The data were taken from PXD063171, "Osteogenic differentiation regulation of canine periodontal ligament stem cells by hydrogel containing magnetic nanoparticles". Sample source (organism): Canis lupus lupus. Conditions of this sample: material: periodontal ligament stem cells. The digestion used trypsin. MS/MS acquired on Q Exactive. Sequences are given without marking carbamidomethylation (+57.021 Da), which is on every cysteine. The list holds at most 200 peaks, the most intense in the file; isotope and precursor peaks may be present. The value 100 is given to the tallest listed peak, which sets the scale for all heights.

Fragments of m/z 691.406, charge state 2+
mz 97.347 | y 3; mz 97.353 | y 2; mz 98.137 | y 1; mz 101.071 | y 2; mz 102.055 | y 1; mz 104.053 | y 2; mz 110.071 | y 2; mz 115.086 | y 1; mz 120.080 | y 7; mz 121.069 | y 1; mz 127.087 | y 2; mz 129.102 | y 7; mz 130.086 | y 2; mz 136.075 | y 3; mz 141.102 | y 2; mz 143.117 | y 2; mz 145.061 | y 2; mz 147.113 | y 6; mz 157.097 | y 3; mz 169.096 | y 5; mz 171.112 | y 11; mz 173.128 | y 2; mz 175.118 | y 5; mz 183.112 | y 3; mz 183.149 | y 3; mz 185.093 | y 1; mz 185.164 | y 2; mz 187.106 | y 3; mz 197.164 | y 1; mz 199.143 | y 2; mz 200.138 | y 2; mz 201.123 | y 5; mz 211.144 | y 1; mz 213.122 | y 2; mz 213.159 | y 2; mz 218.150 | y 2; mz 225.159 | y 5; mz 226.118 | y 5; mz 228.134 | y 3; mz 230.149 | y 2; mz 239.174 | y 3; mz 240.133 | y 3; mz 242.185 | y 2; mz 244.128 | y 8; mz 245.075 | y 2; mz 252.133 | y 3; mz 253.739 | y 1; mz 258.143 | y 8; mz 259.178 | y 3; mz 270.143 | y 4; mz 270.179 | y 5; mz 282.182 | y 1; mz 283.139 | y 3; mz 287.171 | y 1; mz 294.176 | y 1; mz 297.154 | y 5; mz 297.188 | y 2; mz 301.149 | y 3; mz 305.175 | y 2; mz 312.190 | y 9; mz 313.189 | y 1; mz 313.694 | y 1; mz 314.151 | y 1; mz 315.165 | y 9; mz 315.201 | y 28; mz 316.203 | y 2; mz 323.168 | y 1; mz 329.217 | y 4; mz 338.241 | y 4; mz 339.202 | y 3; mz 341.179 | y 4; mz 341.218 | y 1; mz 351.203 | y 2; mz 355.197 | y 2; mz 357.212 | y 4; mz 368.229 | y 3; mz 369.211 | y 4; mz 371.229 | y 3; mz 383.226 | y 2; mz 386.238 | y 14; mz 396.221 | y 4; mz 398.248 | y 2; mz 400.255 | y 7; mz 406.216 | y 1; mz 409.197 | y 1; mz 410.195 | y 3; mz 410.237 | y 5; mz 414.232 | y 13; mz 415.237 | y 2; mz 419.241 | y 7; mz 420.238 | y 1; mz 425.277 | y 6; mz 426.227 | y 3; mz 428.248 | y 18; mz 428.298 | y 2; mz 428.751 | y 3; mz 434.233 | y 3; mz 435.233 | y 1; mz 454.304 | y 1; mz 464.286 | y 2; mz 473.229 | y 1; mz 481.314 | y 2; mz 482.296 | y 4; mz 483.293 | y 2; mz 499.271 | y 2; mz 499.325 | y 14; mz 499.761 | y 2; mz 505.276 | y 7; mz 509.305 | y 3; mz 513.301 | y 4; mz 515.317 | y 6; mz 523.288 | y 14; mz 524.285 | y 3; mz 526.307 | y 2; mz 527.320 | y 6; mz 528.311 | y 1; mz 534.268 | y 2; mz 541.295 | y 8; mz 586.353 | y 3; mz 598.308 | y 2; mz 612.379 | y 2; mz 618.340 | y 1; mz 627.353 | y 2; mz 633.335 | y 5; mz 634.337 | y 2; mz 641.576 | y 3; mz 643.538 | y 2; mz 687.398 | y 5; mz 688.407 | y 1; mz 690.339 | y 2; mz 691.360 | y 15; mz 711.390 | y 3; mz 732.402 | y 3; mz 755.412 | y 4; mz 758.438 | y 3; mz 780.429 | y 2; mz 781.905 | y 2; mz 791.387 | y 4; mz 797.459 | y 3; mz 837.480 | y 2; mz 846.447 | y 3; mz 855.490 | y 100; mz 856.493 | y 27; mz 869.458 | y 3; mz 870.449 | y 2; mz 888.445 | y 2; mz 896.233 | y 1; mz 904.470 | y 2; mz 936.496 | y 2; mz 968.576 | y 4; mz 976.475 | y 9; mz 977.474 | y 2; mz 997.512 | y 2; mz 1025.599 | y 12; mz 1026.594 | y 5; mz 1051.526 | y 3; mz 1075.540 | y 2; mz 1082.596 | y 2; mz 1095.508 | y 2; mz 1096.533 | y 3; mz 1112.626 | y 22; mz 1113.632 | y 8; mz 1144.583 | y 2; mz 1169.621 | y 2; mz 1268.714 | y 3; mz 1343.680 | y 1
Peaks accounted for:
147.113: y1+
218.150: y2+
315.201: y3+
515.317: y5+
586.353: y6+
687.398: y7+
758.438: y8+
855.490: y9+
428.248: y9++
968.576: y10+
1025.599: y11+
513.301: y11++
1112.626: y12+
1268.714: y14+
171.112: b2+
270.179: b3+
357.212: b4+
414.232: b5+
527.320: b6+
129.102: y1-H2O+
130.086: y1-NH3+
200.138: y2-H2O+
201.123: y2-NH3+
837.480: y9-H2O+
419.241: y9-H2O++
339.202: b4-H2O+
396.221: b5-H2O+
509.305: b6-H2O+
143.117: a2+
242.185: a3+
329.217: a4+
386.238: a5+
499.325: a6+
141.102: int(PA-CO)
145.061: int(SG)
157.097: int(GV)
169.096: int(PA)
183.149: int(LP-CO)
187.106: int(VS)
211.144: int(LP)
226.118: int(GVS-H2O)
240.133: int(SGL-H2O)
244.128: int(GVS)
252.133: int(PAT-H2O)
258.143: int(SGL)
270.143: int(PAT)
282.182: int(LPA)
301.149: int(GVSG)
341.179: int(PATA)
355.197: int(SGLP)
369.211: int(ASLP)
383.226: int(LPAT)
541.295: int(PATASL)
316.203: y3+ isotope
415.237: b5+ isotope
428.751: y9++ isotope
688.407: y7+ isotope
856.493: y9+ isotope
1026.594: y11+ isotope
1113.632: y12+ isotope
Candidate: LGVSGLPATASLPAK, almost certain
Mods: none
Intensity explained: 60%
Cleavages seen: 13 of 14
Stretches of unproven order: S11-L12